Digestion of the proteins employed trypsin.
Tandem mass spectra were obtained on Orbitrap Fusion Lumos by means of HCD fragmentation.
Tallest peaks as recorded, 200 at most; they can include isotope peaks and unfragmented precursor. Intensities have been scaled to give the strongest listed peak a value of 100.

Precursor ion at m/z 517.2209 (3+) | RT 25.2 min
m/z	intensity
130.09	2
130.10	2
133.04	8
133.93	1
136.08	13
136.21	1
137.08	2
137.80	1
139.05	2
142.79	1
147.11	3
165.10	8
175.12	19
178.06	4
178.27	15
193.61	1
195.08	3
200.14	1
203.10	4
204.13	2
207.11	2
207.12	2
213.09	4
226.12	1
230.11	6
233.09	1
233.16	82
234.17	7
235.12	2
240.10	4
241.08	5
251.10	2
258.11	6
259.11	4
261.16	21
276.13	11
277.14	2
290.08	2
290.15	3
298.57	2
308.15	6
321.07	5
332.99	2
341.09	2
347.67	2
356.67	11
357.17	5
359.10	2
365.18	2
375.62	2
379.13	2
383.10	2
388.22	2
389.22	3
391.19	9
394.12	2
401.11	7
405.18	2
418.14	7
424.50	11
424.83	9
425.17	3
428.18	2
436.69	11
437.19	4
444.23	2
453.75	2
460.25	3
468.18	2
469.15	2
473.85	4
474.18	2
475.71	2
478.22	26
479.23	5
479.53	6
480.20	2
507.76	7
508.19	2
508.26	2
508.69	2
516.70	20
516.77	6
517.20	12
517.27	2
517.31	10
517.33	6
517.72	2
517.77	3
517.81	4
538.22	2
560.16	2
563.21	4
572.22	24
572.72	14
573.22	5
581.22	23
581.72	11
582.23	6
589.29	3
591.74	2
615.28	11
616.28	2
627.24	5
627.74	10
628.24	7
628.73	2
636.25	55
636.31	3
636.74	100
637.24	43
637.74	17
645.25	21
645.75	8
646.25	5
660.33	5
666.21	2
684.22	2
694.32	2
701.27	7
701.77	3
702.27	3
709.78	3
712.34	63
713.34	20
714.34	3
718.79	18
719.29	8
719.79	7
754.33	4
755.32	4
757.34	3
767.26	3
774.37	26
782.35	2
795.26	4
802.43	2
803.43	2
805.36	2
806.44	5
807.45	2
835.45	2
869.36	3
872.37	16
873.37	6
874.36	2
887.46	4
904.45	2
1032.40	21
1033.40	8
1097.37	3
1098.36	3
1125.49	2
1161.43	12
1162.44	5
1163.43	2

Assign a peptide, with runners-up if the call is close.
LFQEC[Carbamidomethyl]C[Carbamidomethyl]PHSTDR (99%)

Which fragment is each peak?
636.74 y10-NH3++, 233.16 a2+, 712.34 y6+, 636.25 y10-H2O++, 637.24 y10-NH3++ iso1, 478.22 y4+, 572.22 y9-H2O++, 581.22 y9++, 645.25 y10++, 1032.40 y8+, 261.16 b2+, 713.34 y6+ iso1, 175.12 y1+, 718.79 y11++, 637.74 y10-NH3++ iso2, 872.37 y7+, 572.72 y9-H2O++ iso1, 1161.43 y9+, 436.69 y7++, 356.67 y6++, 276.13 internal-FQ, 581.72 y9++ iso1, 615.28 y5+, 391.19 y3+, 719.29 y11++ iso1, 645.75 y10++ iso1, 133.04 immonium C(cam), 1033.40 y8+ iso1, 234.17 a2+ iso1, 418.14 internal-QEC[Carbamidomethyl], 719.79 y11++ iso2, 873.37 y7+ iso1, 308.15 y5++, 582.23 y9++ iso2, 230.11 internal-QE-CO, 258.11 internal-QE, 479.53 y11+++, 1162.44 y9+ iso1, 321.07 internal-C[Carbamidomethyl]C[Carbamidomethyl], 573.22 y9-H2O++ iso2, 646.25 y10++ iso2, 357.17 y6++ iso1, 479.23 y4+ iso1, 437.19 y7++ iso1, 240.10 internal-QE-H2O, 714.34 y6+ iso2, 709.78 y11-H2O++, 389.22 b3+, 290.15 y2+, 1163.43 y9+ iso2, 235.12 internal-PH, 508.19 y8-NH3++, 616.28 y5+ iso1, 405.18 internal-FQE, 538.22 internal-PHSTD, 428.18 y7-NH3++, 694.32 y6-H2O+, 277.14 internal-FQ iso1, 508.69 y8-NH3++ iso1, 347.67 y6-H2O++, 207.12 internal-PH-CO, 290.08 internal-EC[Carbamidomethyl]
Likely interfering peptide: FLNAENAQK, 2+, precursor 517.77. Ions: 147.11 y1+, 460.25 y4+, 589.29 y5+, 660.33 y6+, 774.37 y7+, 887.46 y8+